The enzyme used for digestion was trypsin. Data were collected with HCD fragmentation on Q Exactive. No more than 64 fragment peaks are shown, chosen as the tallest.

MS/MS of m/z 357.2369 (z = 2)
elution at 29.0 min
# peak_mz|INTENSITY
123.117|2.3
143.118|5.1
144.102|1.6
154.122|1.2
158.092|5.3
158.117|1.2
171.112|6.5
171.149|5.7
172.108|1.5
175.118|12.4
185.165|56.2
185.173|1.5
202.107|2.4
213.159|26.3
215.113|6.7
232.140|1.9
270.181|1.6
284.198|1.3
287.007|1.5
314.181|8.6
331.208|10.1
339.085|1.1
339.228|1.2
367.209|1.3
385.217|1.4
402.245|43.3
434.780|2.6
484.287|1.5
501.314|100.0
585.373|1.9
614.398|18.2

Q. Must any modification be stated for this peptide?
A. No, none.

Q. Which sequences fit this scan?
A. VLVAVGR
Estimated probability: 99%
Alternative assignments: none close

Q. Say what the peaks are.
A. 143.118 [int(VA-CO)], 158.092 [y1-NH3], 171.112 [int(VA)], 175.118 [y1], 185.165 [a2], 213.159 [b2], 215.113 [y2-NH3], 232.140 [y2], 270.181 [int(VAV)], 284.198 [int(LVA)], 314.181 [y3-NH3], 331.208 [y3], 385.217 [y4-NH3], 402.245 [y4], 484.287 [y5-NH3], 501.314 [y5], 614.398 [y6]

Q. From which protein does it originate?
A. Dihydrolipoyl dehydrogenase (THSYN_19235, A0A2K8UBB2), residues 285 to 291.

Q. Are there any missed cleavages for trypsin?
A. No missed sites.